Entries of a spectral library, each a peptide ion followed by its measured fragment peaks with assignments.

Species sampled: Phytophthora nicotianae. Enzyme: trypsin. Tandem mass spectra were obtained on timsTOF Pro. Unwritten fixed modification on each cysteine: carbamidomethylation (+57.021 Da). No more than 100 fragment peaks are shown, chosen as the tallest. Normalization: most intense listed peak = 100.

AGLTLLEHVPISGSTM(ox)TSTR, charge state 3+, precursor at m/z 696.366
306.17	4	?
326.24	5	?
343.20	9	b4
347.66	4	y6-H2O^2
380.22	4	?
411.28	5	?
429.20	3	?
439.30	3	?
442.31	4	?
445.25	3	?
447.26	6	?
452.27	6	?
464.25	8	y4
466.76	6	?
479.27	14	?
541.35	3	?
547.28	4	y5-CH4SO
568.28	3	y11-H2O^2
569.37	5	b6
592.34	10	?
594.33	8	?
611.29	12	y5
617.80	3	y12-H2O^2
619.65	3	?
648.34	6	?
657.37	5	?
665.41	6	?
678.33	5	?
678.69	3	?
684.69	7	?
687.32	5	?
689.40	4	?
691.36	6	?
693.39	17	?
699.41	5	?
712.34	12	y6
750.86	9	y14-H2O^2
764.86	3	?
776.37	12	?
778.48	4	?
790.45	5	?
792.39	5	y8-CH4SO
799.37	16	y7
804.43	6	?
806.47	9	?
821.87	3	?
835.47	16	b8
846.39	4	?
851.46	4	?
856.39	34	y8
861.44	5	?
875.51	12	?
879.41	20	?
891.49	6	?
903.54	3	?
906.55	7	?
923.47	14	y17^2
924.99	6	?
925.41	10	y9-H2O
934.54	63	b9
937.48	9	?
943.41	100	y9
976.53	5	?
980.03	7	y18^2
992.49	5	?
1013.48	7	?
1031.60	8	b10
1056.51	6	y10
1089.56	21	y11-CH4SO
1103.68	4	?
1117.66	20	?
1135.58	5	?
1144.67	8	b11
1153.56	84	y11
1155.55	5	?
1156.57	7	?
1189.67	3	?
1193.61	5	?
1217.71	6	?
1231.71	3	b12
1253.62	3	?
1374.65	19	?
1390.71	18	?
1518.70	8	y14
1537.85	4	?
1546.71	21	?
1622.74	7	?
1631.81	41	y15
1648.75	16	?
1744.89	43	y16
1845.94	37	y17
1874.93	5	?
1879.74	5	?
1892.82	7	?
1998.04	5	y19-H2O
2016.03	4	y19
2068.11	15	?
2087.03	14	?
2088.94	15	?
2116.88	4	?
Match confidence: firm, 99%

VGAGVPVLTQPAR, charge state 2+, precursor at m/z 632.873
257.16	1	a4
285.15	3	b4
356.23	7	a5
361.25	1	?
366.22	2	b5-H2O
384.22	12	b5
441.26	4	y8^2
441.77	5	?
460.31	2	?
515.33	2	?
572.32	5	y5
583.84	1	?
607.38	3	?
625.30	1	?
642.23	1	?
685.40	7	y6
736.43	3	?
784.46	1	y7
789.31	1	?
823.48	1	?
834.44	1	?
850.47	10	?
861.42	1	?
881.52	100	y8
887.41	2	?
889.38	1	?
894.47	4	?
965.46	1	?
979.51	6	?
982.59	1	?
1023.50	1	?
1038.62	2	?
1050.55	12	?
1076.60	1	?
1078.58	1	?
1094.54	4	?
1165.67	3	y12
1221.67	1	?
1246.63	2	?
1248.59	7	?
1264.38	2	?
1265.70	25	?
Match confidence: firm, 99%

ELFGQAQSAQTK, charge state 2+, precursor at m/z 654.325
215.14	6	a2
217.15	3	?
219.11	3	?
311.15	3	?
318.12	2	?
333.16	10	internal FGQ
385.18	2	?
387.17	2	?
391.21	2	?
398.17	3	?
404.19	3	?
412.23	3	?
419.71	3	?
422.22	4	y8-H2O^2
429.21	5	b4-H2O
445.21	3	?
447.25	15	y4
449.16	2	?
455.27	4	?
459.74	3	y9^2
462.20	2	?
464.27	5	?
480.17	3	?
491.23	2	?
514.29	2	?
517.28	2	?
524.26	3	y10-H2O^2
525.77	7	?
527.27	3	?
530.28	2	?
532.26	2	?
534.28	53	y5
534.77	3	?
544.29	3	?
553.23	3	?
557.27	14	b5-H2O
563.29	3	?
584.25	3	?
588.31	4	?
590.30	14	?
591.84	3	?
600.30	3	?
606.26	3	?
610.30	3	?
618.33	5	a6
622.83	2	?
623.33	5	?
627.39	2	?
628.31	16	b6-H2O
629.33	5	?
632.29	2	?
632.66	3	?
636.33	4	?
636.83	26	?
645.34	9	precursor-H2O^2
645.45	2	?
646.33	19	b6
648.02	3	?
651.38	2	?
662.35	36	y6
671.32	2	?
679.37	5	?
698.35	4	?
717.37	5	?
733.39	93	y7
743.38	6	?
753.45	6	?
762.42	2	?
772.36	3	?
774.39	3	b7
780.38	2	?
800.37	2	?
801.37	5	?
810.44	4	?
811.35	4	?
818.40	2	?
826.40	3	?
827.39	11	?
844.45	13	?
861.42	18	b8
862.44	6	?
864.46	3	?
886.44	4	?
901.45	6	y9-NH3
918.47	100	y9
918.98	4	?
920.49	5	?
925.46	2	?
929.37	3	?
950.49	2	?
972.53	2	?
990.45	2	?
1018.45	2	?
1032.52	4	?
1050.54	2	?
1056.52	3	?
1062.62	3	?
1065.55	76	y10
1308.65	71	?
1841.13	5	?
Match confidence: good, 90%

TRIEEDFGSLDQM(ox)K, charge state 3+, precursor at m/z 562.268
300.16	3	?
341.16	2	?
357.18	6	internal LDQ
358.07	2	?
366.14	2	?
369.18	2	y6^2
371.23	3	b3
373.18	4	?
384.15	3	?
388.69	2	y7-H2O^2
393.20	2	?
396.16	2	?
404.21	3	?
406.20	2	?
409.15	2	?
412.17	2	?
422.20	3	y3
446.72	2	?
462.72	2	?
472.29	2	?
473.24	9	y4-CH4SO
475.24	4	?
483.25	5	b4-NH3
484.24	3	?
500.28	10	b4
527.24	4	?
529.27	8	?
537.24	34	y4
539.23	3	?
546.78	3	?
550.61	3	?
555.25	4	?
567.28	3	?
584.28	2	?
586.32	3	?
587.32	6	?
596.25	2	?
598.25	7	?
601.33	4	a5
602.79	2	?
612.32	3	?
626.28	4	?
629.33	13	b5
643.31	2	?
644.29	4	?
650.32	14	y5
652.31	3	?
661.36	2	?
672.36	10	?
675.37	3	?
678.31	3	?
708.34	3	?
712.37	7	?
719.35	5	?
721.33	8	?
726.40	4	?
727.34	4	b6-NH3
729.36	4	?
730.37	8	?
731.37	12	?
737.36	10	y6
738.36	23	?
742.36	2	?
744.35	100	b6
752.38	2	?
776.36	11	y7-H2O
788.87	4	?
794.37	34	y7
802.36	2	?
809.38	4	?
830.41	5	?
845.41	7	?
848.41	4	?
862.38	3	?
863.43	5	a7
875.43	7	?
880.39	2	?
891.42	13	b7
902.46	2	?
923.44	6	y8-H2O
931.44	2	?
939.44	3	?
942.46	2	?
948.45	18	b8
991.41	3	?
993.46	7	?
1003.48	4	?
1009.47	2	?
1017.46	9	b9-H2O
1018.47	8	?
1035.48	8	b9
1092.53	3	?
1220.62	3	?
1291.65	11	?
1389.70	4	?
1505.73	8	?
1603.77	7	?
1667.79	19	?
1687.86	12	?
2853.50	2	?
Match confidence: firm, 99%

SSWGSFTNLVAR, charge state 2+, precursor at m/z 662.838
227.10	1	?
331.14	2	?
343.14	6	b3-H2O
345.23	4	y3
361.15	1	b3
370.18	1	?
400.16	3	b4-H2O
418.17	4	b4
458.31	2	y4
477.21	1	a5
487.19	4	b5-H2O
505.20	2	b5
556.33	1	?
559.31	2	?
566.80	4	y10-H2O^2
568.29	2	?
572.36	7	y5
576.80	1	?
610.32	2	y11-H2O^2
617.27	2	?
619.31	3	y11^2
625.27	2	?
627.23	2	?
634.26	1	b6-H2O
635.26	2	?
673.40	26	y6
789.35	2	?
806.40	1	?
820.47	34	y7
820.58	2	?
867.37	2	b8
893.47	1	?
907.50	31	y8
946.51	8	y9-H2O
955.41	2	?
962.45	2	b9-H2O
964.52	100	y9
1019.54	2	?
1088.55	2	?
1097.53	2	?
1133.60	14	?
1142.58	1	?
1150.60	27	y10
1288.65	5	?
1306.65	9	?
1324.67	13	precursor
1325.65	6	?
Match confidence: firm, 99%

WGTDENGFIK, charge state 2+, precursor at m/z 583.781
244.11	2	b2
257.10	1	?
260.21	3	?
328.13	3	?
345.16	2	b3
407.27	3	y3
415.16	3	?
425.14	4	?
443.16	12	?
448.19	2	?
453.72	1	?
460.18	3	b4
464.29	7	y4
489.20	3	?
505.23	1	?
524.25	1	?
544.21	4	?
555.18	1	?
557.76	2	?
561.27	5	?
567.26	2	?
572.20	6	?
574.77	11	precursor-H2O^2
576.27	1	?
578.33	21	y5
589.26	3	?
668.24	2	?
676.30	2	?
686.25	5	b6-NH3
689.35	3	?
690.37	5	?
693.27	2	?
699.24	1	?
704.26	2	?
707.38	35	y6
721.29	3	?
725.25	1	?
743.26	16	b7-NH3
777.37	1	?
787.39	1	?
795.27	2	?
797.27	2	?
804.39	5	y7-H2O
822.40	33	y7
831.38	1	?
833.38	1	?
835.38	1	?
844.35	2	?
845.35	3	?
848.44	1	?
862.35	3	?
872.34	6	?
878.45	2	?
890.34	12	b8-NH3
905.43	6	?
908.39	2	?
923.45	48	y8
927.45	2	?
936.45	1	?
960.17	1	?
962.46	14	y9-H2O
964.46	1	?
980.48	87	y9
985.41	1	?
1001.42	3	?
1003.42	5	b9-NH3
1018.44	4	?
1020.46	5	?
1035.48	3	?
1037.49	3	?
1048.46	2	?
1105.50	8	?
1115.49	4	?
1131.52	49	?
1149.53	99	?
1157.67	2	?
1166.56	100	precursor
Match confidence: firm, 99%